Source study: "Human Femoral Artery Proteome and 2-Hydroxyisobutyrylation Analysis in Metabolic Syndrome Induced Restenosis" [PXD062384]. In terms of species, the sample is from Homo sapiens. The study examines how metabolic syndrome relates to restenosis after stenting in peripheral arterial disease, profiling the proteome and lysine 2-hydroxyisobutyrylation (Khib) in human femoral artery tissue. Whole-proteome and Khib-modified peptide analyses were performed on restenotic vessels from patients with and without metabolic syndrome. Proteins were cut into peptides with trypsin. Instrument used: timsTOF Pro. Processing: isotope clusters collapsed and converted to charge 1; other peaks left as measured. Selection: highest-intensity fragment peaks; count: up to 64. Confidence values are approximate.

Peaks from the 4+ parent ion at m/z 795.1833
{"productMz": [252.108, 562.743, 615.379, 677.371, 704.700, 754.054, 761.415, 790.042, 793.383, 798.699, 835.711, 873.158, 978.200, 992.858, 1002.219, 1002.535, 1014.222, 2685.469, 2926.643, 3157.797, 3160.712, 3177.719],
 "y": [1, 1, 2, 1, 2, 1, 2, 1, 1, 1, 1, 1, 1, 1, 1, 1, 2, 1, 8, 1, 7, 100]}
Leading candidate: HNIQALLKDSIVQLC[+57.0215]TARPERPMAFLR
Confidence: 0.60
Neutral mass: 3176.704 Da
Explained peaks:
- 252.11: b2
- 677.37: b6
- 754.05: y19+++
- 1014.22: y26+++
- 2685.47: y23
- 3177.72: precursor